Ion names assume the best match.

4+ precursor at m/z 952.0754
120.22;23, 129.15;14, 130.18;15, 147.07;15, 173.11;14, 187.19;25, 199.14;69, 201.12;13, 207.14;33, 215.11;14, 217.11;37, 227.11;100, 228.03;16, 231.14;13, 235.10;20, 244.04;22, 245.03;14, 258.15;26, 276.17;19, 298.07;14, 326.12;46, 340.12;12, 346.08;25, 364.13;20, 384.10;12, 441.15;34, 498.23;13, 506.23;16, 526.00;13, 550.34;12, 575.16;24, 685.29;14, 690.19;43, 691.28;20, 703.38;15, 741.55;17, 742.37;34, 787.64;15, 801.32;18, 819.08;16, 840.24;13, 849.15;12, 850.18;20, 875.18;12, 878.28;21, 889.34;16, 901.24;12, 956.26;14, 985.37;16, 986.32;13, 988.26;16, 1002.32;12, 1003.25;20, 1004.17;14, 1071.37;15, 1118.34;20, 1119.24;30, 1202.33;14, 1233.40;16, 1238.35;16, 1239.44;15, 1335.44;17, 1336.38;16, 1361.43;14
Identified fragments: none made
Best hit: no confident match

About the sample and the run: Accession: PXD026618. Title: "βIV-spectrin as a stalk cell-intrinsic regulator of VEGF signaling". Species sampled: Mus musculus. Sample conditions: material: endothelial cells; extract: phosphopeptide enrichment, TiO2. Analysis was carried out on Orbitrap Fusion Lumos. Fragment tolerance: 0.5 m/z.